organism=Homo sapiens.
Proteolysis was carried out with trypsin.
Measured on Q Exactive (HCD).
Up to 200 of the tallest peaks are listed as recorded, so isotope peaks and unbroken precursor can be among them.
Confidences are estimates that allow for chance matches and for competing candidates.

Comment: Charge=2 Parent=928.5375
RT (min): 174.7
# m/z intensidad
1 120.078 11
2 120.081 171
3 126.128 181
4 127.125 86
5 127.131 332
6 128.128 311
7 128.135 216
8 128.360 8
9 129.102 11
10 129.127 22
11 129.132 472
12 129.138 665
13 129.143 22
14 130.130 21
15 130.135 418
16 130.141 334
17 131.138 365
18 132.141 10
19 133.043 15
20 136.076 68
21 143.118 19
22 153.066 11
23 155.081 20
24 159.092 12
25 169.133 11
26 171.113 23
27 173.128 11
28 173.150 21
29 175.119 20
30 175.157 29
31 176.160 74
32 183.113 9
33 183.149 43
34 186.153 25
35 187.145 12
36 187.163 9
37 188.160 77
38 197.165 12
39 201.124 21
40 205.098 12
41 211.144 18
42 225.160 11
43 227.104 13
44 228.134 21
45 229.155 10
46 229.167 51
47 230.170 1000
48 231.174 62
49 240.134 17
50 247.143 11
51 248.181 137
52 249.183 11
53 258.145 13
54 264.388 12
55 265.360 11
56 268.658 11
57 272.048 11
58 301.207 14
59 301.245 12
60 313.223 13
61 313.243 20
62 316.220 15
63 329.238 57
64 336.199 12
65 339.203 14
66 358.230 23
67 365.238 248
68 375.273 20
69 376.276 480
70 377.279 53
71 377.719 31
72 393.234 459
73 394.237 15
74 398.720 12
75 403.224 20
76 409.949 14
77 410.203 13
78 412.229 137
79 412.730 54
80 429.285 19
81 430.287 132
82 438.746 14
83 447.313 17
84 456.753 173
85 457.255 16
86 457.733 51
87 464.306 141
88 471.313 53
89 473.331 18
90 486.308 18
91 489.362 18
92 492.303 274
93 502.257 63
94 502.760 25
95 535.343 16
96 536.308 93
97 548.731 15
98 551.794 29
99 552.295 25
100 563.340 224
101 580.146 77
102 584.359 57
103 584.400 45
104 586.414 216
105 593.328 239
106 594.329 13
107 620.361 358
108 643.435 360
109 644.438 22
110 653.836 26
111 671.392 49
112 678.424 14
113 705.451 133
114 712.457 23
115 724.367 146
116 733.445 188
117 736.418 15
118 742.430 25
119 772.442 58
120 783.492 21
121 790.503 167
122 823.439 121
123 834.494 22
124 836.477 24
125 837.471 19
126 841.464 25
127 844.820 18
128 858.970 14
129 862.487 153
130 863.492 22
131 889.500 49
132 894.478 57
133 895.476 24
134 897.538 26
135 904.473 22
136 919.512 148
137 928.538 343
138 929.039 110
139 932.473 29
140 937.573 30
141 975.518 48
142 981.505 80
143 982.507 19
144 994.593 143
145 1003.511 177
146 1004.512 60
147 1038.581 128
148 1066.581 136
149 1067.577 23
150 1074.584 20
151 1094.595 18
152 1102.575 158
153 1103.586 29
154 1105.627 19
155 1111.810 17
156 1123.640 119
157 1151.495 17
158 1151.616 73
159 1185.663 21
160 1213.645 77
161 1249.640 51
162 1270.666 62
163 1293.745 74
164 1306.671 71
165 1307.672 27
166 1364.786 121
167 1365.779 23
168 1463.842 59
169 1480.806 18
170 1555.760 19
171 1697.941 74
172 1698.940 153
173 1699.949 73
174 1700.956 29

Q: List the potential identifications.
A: [TMT6plex]-YVAGIEGFFGPLK[TMT6plex] 0.99

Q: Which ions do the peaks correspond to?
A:
m/z 376.276: y1
m/z 489.362: y2
m/z 586.414: y3
m/z 643.435: y4
m/z 790.503: y5
m/z 937.573: y6
m/z 994.593: y7
m/z 1123.640: y8
m/z 1293.745: y10
m/z 1364.786: y11
m/z 1463.842: y12
m/z 393.234: b1
m/z 492.303: b2
m/z 563.340: b3
m/z 620.361: b4
m/z 733.445: b5
m/z 862.487: b6
m/z 919.512: b7
m/z 1066.581: b8
m/z 1213.645: b9
m/z 1270.666: b10
m/z 1480.806: b12
m/z 1105.627: y8-H2O
m/z 365.238: a1
m/z 464.306: a2
m/z 535.343: a3
m/z 705.451: a5
m/z 834.494: a6
m/z 1038.581: a8
m/z 928.538: parent²⁺
m/z 143.118: int(VA-CO)
m/z 155.081: int(GP)
m/z 171.113: int(VA)
m/z 183.149: int(PL-CO)
m/z 205.098: int(GF)
m/z 211.144: int(PL)
m/z 228.134: int(VAG)
m/z 120.081: imm. F
m/z 136.076: imm. Y
m/z 230.170: whole tag
m/z 126.128: reporter ion
m/z 127.125: reporter ion
m/z 127.131: reporter ion
m/z 128.128: reporter ion
m/z 128.135: reporter ion
m/z 129.127: reporter ion
m/z 129.132: reporter ion
m/z 129.138: reporter ion
m/z 129.143: reporter ion
m/z 130.130: reporter ion
m/z 130.135: reporter ion
m/z 130.141: reporter ion
m/z 131.138: reporter ion
m/z 132.141: reporter ion isotope
m/z 231.174: whole tag isotope
m/z 377.279: y1 isotope
m/z 394.237: b1 isotope
m/z 644.438: y4 isotope
m/z 863.492: b6 isotope
m/z 929.039: parent²⁺ isotope
m/z 1067.577: b8 isotope
m/z 1365.779: y11 isotope

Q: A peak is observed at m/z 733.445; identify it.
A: For m/z 733.445, the assignment is b5: the first 5 residues (YVAGI), charge 1+.